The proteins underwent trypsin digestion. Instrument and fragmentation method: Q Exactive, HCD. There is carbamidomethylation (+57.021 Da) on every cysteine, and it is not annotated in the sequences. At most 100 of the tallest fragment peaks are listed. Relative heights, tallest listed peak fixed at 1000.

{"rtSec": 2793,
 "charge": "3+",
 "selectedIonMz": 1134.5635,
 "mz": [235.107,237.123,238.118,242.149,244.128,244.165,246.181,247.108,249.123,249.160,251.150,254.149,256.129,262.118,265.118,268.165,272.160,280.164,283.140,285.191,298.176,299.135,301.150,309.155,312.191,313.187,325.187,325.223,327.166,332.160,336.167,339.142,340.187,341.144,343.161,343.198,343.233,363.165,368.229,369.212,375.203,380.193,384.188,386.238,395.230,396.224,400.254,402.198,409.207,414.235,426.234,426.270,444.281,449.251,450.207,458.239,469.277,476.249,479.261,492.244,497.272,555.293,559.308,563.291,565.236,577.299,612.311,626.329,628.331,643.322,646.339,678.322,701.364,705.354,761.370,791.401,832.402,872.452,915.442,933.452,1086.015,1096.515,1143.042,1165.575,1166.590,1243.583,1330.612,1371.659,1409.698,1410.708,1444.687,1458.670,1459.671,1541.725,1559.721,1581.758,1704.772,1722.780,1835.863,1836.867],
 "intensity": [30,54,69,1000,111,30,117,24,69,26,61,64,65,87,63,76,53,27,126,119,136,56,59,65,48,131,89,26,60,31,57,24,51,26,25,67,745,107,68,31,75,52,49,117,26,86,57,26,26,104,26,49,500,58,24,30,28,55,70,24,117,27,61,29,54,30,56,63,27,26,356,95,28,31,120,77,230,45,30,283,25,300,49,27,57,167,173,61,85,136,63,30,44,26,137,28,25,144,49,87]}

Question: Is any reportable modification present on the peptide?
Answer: The answer is no.

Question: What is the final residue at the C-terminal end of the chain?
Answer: Lysine, symbol K.

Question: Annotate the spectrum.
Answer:
mz,ion
246.181,y(2) +VK
343.233,y(3) +P
444.281,y(4) +T
559.308,y(5) +D
646.339,y(6) +S
761.370,y(7) +D
832.402,y(8) +A
933.452,y(9) +T
1096.515,y(10) +Y
1243.583,y(11) +F
1330.612,y(12) +S
1458.670,y(13) +Q
1559.721,y(14) +T
1722.780,y(15) +Y
1835.863,y(16) +L
1086.015,y(19)(2+) +PTH
1143.042,y(20)(2+) +N
242.149,b(3) +GIA
313.187,b(4) +A
414.235,b(5) +T
325.223,y(3)-H2O
426.270,y(4)-H2O
628.331,y(6)-H2O
915.442,y(9)-H2O
1704.772,y(15)-H2O
396.224,b(5)-H2O
497.272,b(6)-H2O
872.452,b(9)-NH3
285.191,a(4)
386.238,a(5)
235.107,SF internal
237.123,YT-CO internal
244.128,AAT internal
247.108,YT-H2O internal
249.123,TF internal
251.150,HL internal
262.118,FN internal
265.118,YT internal
280.164,TPV-H2O internal
298.176,TPV internal
336.167,PTH internal
343.161,LDN internal
363.165,TFN internal
375.203,FNL internal
449.251,PTHL internal
450.207,NPTH internal
476.249,TFNL internal
612.311,PTHLY internal
1459.671,y(13) 13C
1836.867,y(16) 13C

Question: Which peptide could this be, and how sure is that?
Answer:
* GIAATTFNLLDNPTHLYTQSFYTADSDTPVK: 0.99

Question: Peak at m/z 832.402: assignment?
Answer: m/z 832.402, ion y(8), the last 8 residues (ADSDTPVK), charge 1+.

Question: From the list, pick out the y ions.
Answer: y2, y3, y4, y5, y6, y7, y8, y9, y10, y11, y12, y13, y14, y15, y16, y19 and y20.

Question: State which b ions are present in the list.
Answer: b3, b4 and b5.

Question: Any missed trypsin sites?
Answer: Count: 0.